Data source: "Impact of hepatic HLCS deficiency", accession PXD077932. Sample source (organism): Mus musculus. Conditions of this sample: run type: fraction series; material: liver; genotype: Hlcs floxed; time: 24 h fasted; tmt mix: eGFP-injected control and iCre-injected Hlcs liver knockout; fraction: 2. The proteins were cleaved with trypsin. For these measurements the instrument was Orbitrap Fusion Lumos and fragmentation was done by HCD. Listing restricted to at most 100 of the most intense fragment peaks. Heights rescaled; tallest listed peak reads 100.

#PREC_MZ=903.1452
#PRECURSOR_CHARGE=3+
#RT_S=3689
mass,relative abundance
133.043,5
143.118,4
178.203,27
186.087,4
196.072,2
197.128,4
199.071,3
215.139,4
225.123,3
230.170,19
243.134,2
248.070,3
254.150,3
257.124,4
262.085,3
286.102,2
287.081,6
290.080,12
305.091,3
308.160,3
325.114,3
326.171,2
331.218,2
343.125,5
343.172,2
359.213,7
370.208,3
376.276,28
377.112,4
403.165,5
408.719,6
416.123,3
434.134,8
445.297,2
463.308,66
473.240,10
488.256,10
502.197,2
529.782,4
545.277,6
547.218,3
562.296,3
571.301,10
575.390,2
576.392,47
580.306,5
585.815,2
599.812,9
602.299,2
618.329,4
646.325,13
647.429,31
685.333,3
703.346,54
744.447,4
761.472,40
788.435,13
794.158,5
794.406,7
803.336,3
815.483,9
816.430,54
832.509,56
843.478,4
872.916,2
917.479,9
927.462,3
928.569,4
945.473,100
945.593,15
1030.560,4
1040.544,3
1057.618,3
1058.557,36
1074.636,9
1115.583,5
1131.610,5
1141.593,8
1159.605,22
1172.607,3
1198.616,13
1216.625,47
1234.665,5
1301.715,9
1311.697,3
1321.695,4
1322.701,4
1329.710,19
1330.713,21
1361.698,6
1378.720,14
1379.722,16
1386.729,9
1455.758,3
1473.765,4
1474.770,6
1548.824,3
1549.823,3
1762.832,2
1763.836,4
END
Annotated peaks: 376.276 y1 +K[+229.1629]; 463.308 y2 +S; 576.392 y3 +L; 647.429 y4 +A; 761.472 y5 +N; 832.509 y6 +A; 945.593 y7 +I; 1074.636 y8 +E; 1234.665 y9 +C[+57.0215]; 1321.695 y10 +S; 1378.720 y11 +G; 1548.824 y13 +GI; 359.213 b1 +[+229.1629]-E; 488.256 b2 +E; 545.277 b3 +G; 646.325 b4 +T; 703.346 b5 +G; 816.430 b6 +I; 945.473 b7 +E; 1058.557 b8 +L; 1159.605 b9 +T; 1216.625 b10 +G; 1329.710 b11 +I; 1386.729 b12 +G; 1473.765 b13 +S; 1762.832 b15 +C[+57.0215]E; 445.297 y2-H2O; 744.447 y5-NH3; 815.483 y6-NH3; 928.569 y7-NH3; 1057.618 y8-NH3; 1361.698 y11-NH3; 1474.770 y12-NH3; 685.333 b5-H2O; 927.462 b7-H2O; 1040.544 b8-H2O; 1141.593 b9-H2O; 1198.616 b10-H2O; 1311.697 b11-H2O; 1455.758 b13-H2O; 331.218 a1; 618.329 a4; 788.435 a6; 917.479 a7; 1030.560 a8; 1131.610 a9; 1301.715 a11; 186.087 internal AN; 197.128 internal LT-H2O; 215.139 internal LT; 225.123 internal IE-H2O; 243.134 internal IE; 248.070 internal SC[+57.0215]; 257.124 internal ANA; 262.085 internal C[+57.0215]E-CO; 287.081 internal GSC[+57.0215]-H2O; 290.080 internal C[+57.0215]E; 305.091 internal GSC[+57.0215]; 370.208 internal IANA; 377.112 internal SC[+57.0215]E; 403.165 internal C[+57.0215]EI; 434.134 internal GSC[+57.0215]E; 133.043 immonium C(cam); 230.170 cleaved tag; 1322.701 y10 13C; 1330.713 b11 13C; 1379.722 y11 13C; 1549.823 y13 13C; 1763.836 b15 13C
Leading candidate: [+229.1629]-EEGTGIELTGIGSC[+57.0215]EIANALSK[+229.1629]
Conf.: 0.99
Other possibilities: n/a
Modifications: a TMT 6/10/11-plex tag on the N-terminus, carbamidomethylation on C14 and a TMT 6/10/11-plex tag on K22 | Molecular formula: C109[13C]8H197N27[15N]2O41S | Monoisotopic mass: 2706.4152 Da | Mass error: -0.5 ppm | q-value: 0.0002 | Source protein: Pregnancy zone protein (Pzp, Q61838) | Measured neutral mass: 2706.414 Da